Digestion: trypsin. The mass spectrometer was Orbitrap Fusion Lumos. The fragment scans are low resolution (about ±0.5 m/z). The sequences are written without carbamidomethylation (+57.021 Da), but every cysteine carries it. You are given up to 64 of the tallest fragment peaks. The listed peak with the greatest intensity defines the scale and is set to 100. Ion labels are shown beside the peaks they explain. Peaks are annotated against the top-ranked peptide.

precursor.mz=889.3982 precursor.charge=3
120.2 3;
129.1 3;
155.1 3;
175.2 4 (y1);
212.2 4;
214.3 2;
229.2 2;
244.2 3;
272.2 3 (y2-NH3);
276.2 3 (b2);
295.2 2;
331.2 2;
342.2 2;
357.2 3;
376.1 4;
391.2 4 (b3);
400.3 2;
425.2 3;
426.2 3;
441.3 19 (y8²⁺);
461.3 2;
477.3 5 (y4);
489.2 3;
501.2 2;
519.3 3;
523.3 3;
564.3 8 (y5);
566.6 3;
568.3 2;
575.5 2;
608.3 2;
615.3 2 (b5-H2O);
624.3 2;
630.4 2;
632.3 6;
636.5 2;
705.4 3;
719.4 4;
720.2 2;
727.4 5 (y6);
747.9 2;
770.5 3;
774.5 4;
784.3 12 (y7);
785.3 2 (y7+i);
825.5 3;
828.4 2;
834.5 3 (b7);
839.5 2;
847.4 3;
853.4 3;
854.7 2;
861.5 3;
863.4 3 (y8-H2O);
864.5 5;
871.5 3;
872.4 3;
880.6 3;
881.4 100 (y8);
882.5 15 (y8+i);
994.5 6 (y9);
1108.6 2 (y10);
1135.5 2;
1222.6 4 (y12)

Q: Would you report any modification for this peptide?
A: Yes. Modification list: oxidation on M1 and oxidation on M12.

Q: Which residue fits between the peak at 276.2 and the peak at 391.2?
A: The spacing comes out at 115.0. That corresponds to aspartate (D), residue mass 115.0.

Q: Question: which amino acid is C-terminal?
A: R, that is, arginine.

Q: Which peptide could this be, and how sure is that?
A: M(+15.99)KDELSNSQTFM(+15.99)GGNIPGYSSTNR [99%]

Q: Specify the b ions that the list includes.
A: b2, b3 and b7.

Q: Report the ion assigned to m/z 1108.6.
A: Ion: y10. m/z: 1108.6. Corresponds to the last 10 residues (NIPGYSSTNR), charge 1+.

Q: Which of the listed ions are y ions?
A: y1, y4, y5, y6, y7, y8, y9, y10 and y12.